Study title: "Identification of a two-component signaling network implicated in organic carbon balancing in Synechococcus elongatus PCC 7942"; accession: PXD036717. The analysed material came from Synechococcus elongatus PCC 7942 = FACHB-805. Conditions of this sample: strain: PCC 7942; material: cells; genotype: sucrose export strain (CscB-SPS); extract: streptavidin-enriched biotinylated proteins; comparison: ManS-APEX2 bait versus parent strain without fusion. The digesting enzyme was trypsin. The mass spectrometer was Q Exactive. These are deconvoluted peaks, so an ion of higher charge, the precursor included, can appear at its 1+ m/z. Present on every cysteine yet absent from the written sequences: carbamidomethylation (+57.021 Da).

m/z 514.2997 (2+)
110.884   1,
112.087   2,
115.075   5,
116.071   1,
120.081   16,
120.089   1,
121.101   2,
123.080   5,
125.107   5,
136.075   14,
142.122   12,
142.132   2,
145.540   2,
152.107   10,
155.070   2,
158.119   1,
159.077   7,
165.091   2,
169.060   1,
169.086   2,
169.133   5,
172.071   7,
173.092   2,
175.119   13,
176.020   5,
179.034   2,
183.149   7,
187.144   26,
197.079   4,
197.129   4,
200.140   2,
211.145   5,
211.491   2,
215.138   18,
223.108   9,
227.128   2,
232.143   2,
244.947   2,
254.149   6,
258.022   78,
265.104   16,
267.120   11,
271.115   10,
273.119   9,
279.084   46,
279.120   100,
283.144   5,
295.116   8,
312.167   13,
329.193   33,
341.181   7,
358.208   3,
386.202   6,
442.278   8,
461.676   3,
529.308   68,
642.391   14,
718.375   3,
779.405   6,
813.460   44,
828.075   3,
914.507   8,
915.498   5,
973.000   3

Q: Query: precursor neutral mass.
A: It comes to 1026.585 Da, via (m/z − 1.00728) × 2.

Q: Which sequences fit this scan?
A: LTGNISLPGR
Certainty: 99%

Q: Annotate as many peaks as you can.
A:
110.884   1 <unassigned>,
112.087   2 <imm. R-NH3>,
115.075   5 <unassigned>,
116.071   1 <unassigned>,
120.081   16 <unassigned>,
120.089   1 <unassigned>,
121.101   2 <unassigned>,
123.080   5 <unassigned>,
125.107   5 <unassigned>,
136.075   14 <unassigned>,
142.122   12 <unassigned>,
142.132   2 <unassigned>,
145.540   2 <unassigned>,
152.107   10 <unassigned>,
155.070   2 <unassigned>,
158.119   1 <unassigned>,
159.077   7 <unassigned>,
165.091   2 <unassigned>,
169.060   1 <unassigned>,
169.086   2 <unassigned>,
169.133   5 <unassigned>,
172.071   7 <unassigned>,
173.092   2 <unassigned>,
175.119   13 <y1+>,
176.020   5 <unassigned>,
179.034   2 <unassigned>,
183.149   7 <unassigned>,
187.144   26 <a2+>,
197.079   4 <unassigned>,
197.129   4 <b2-H2O+>,
200.140   2 <unassigned>,
211.145   5 <unassigned>,
211.491   2 <unassigned>,
215.138   18 <b2+>,
223.108   9 <unassigned>,
227.128   2 <unassigned>,
232.143   2 <y2+>,
244.947   2 <unassigned>,
254.149   6 <b3-H2O+>,
258.022   78 <unassigned>,
265.104   16 <unassigned>,
267.120   11 <unassigned>,
271.115   10 <unassigned>,
273.119   9 <int(TGN)>,
279.084   46 <unassigned>,
279.120   100 <unassigned>,
283.144   5 <unassigned>,
295.116   8 <unassigned>,
312.167   13 <y3-NH3+>,
329.193   33 <y3+>,
341.181   7 <unassigned>,
358.208   3 <a4+>,
386.202   6 <b4+>,
442.278   8 <y4+>,
461.676   3 <unassigned>,
529.308   68 <y5+>,
642.391   14 <y6+>,
718.375   3 <unassigned>,
779.405   6 <unassigned>,
813.460   44 <y8+>,
828.075   3 <unassigned>,
914.507   8 <y9+>,
915.498   5 <unassigned>,
973.000   3 <unassigned>

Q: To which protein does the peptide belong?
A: Ribonuclease, Rne/Rng family (Synpcc7942_0878, Q31PW1), residues 162 to 171; the same sequence is also encoded elsewhere (other genes: 1).

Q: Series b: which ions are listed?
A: b2 and b4.

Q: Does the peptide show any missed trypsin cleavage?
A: Count: 0.